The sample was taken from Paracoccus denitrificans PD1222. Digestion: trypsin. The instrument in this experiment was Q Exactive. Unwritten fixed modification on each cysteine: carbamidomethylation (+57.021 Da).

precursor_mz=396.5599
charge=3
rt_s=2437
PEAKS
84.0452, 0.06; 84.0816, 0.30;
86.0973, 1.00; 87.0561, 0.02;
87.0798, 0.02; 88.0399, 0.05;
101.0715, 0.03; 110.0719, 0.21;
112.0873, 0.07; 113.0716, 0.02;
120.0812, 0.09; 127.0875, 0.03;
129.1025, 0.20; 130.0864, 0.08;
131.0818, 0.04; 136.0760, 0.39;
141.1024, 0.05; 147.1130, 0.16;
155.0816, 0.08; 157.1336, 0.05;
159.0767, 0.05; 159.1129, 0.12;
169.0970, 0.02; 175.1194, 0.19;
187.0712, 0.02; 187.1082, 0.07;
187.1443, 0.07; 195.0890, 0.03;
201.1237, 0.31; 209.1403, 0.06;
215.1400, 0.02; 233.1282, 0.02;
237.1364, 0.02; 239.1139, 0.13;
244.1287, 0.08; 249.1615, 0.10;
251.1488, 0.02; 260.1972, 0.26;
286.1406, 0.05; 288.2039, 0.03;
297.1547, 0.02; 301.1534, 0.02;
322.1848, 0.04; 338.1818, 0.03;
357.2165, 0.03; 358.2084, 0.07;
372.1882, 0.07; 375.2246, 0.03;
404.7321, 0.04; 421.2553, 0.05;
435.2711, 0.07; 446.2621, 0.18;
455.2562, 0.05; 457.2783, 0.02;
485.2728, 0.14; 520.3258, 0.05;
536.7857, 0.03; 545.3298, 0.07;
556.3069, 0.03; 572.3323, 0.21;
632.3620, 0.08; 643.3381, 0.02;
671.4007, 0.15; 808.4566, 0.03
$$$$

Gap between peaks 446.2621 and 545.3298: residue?
The spacing comes out at 99.0677. That corresponds to valine (V), residue mass 99.0684.

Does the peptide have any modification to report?
No, there is none to report.

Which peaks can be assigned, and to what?
84.0816: immonium K-NH3
86.0973: immonium L/I
88.0399: immonium D
129.1025: y1-H2O
130.0864: y1-NH3
147.1130: y1
244.1287: b2
260.1972: y2
286.1406: internal VAD
297.1547: b3-H2O
357.2165: y3-H2O
372.1882: b4
375.2246: y3
446.2621: y4
457.2783: a5
485.2728: b5
545.3298: y5
556.3069: b6
632.3620: y6
643.3381: b7

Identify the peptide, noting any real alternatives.
#1 KDAGIASVADLK (very strong, 99%)